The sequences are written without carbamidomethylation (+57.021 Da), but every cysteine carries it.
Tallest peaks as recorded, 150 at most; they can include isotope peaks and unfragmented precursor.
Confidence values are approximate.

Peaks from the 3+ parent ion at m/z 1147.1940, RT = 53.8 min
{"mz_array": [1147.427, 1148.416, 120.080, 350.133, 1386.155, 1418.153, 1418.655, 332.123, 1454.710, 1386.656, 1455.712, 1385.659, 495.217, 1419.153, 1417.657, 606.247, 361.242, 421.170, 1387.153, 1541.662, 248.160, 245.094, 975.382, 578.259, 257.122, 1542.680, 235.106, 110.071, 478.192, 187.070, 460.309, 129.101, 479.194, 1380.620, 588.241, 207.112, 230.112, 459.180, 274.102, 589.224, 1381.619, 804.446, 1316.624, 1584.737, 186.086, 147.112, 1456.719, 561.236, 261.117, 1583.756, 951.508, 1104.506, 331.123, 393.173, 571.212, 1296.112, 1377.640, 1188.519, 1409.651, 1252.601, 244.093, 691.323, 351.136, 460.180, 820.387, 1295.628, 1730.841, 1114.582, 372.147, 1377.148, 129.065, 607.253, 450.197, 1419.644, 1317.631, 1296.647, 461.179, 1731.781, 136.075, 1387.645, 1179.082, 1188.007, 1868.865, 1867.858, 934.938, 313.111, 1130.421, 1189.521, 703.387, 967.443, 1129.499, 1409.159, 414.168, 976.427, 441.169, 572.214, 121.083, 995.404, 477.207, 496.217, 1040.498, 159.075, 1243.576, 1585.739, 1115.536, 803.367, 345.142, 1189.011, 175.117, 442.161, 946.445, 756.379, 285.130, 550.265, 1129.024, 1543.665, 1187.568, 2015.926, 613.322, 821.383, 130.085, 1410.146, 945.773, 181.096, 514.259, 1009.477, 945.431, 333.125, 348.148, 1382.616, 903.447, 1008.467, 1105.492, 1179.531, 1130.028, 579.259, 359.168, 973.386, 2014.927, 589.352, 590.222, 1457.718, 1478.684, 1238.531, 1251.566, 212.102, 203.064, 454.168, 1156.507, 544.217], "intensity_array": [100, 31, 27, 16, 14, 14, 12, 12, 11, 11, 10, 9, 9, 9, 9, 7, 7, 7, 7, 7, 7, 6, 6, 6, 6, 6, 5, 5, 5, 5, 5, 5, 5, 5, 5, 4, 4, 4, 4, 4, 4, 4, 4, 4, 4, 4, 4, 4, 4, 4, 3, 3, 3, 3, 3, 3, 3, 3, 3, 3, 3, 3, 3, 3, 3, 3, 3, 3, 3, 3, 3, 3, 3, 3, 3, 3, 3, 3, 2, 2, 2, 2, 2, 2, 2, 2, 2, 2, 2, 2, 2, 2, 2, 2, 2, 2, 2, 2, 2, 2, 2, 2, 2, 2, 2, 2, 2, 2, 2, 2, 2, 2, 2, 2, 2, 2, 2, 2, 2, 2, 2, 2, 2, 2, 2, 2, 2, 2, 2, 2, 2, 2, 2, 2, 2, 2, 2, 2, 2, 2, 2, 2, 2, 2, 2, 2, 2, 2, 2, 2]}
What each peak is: 110.071 (Imm-H), 120.080 (Imm-F), 121.083 (Imm-F iso1), 129.065 (int AG), 129.101 (y1-18), 130.085 (y1-17), 136.075 (Imm-Y), 147.112 (y1), 159.075 (int DA-28), 186.086 (int GQ), 187.070 (int DA), 203.064 (int SD), 207.112 (a2), 212.102 (int PN), 235.106 (b2), 244.093 (int NE), 245.094 (int PM[+15.9949]), 248.160 (y2), 257.122 (int AGQ), 274.102 (int SDA), 285.130 (int FH), 331.123 (int SDAG), 332.123 (b3-18), 333.125 (b3-18 iso1), 350.133 (b3), 351.136 (b3 iso1), 361.242 (y3), 372.147 (int DAGQ), 393.173 (a4), 421.170 (b4), 450.197 (a5), 460.180 (int QPM[+15.9949]S), 460.309 (y4), 478.192 (b5), 479.194 (int PM[+15.9949]SF), 578.259 (int PM[+15.9949]SFV), 579.259 (int PM[+15.9949]SFV iso1), 588.241 (b6-18), 589.224 (b6-17), 589.352 (y5), 606.247 (b6), 607.253 (b6 iso1), 703.387 (y6), 804.446 (y7), 951.508 (y8), 1114.582 (y9), 1129.024 (y18^2), 1243.576 (y20-17^2), 1295.628 (y21^2), 1385.659 (y23-64^2), 1386.155 (y23-64^2 iso1), 1386.656 (y23-64^2 iso2), 1387.153 (y23-64^2 iso3), 1409.159 (y23-17^2), 1409.651 (y23-17^2 iso1), 1410.146 (y23-17^2 iso2), 1417.657 (y23^2), 1418.153 (y23^2 iso1), 1418.655 (y23^2 iso2), 1419.153 (y23^2 iso3), 1454.710 (y12), 1455.712 (y12 iso1), 1456.719 (y12 iso2), 1457.718 (y12 iso3), 1583.756 (y13), 1730.841 (y14), 1867.858 (y15), 1868.865 (y15 iso1), 2014.927 (y16), 2015.926 (y16 iso1)
Proposed sequence: FSDAGQPM[+15.9949]SFVLEFHFEPNEYFTNEVLTK
Match confidence: 0.99
Alternatives: -
Modified residues: oxidation on M8
Calculated mass: 3438.5755 Da
Error: -4.4 ppm
Observed mass: 3438.560 Da
Residues the ladder does not order: F1-S2, P7-M8, S9-V11, L12-E13, P18-E20

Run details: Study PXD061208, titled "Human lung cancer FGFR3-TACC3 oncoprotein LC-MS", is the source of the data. The biological source of the sample is Homo sapiens. Recorded for this sample: strain: A549; material: cell lysate immunoprecipitate; genotype: FGFR3 overexpression; extract: anti-FLAG immunoprecipitation. Digestion protease: trypsin. Fragmentation by HCD; spectra measured on Orbitrap Exploris 480.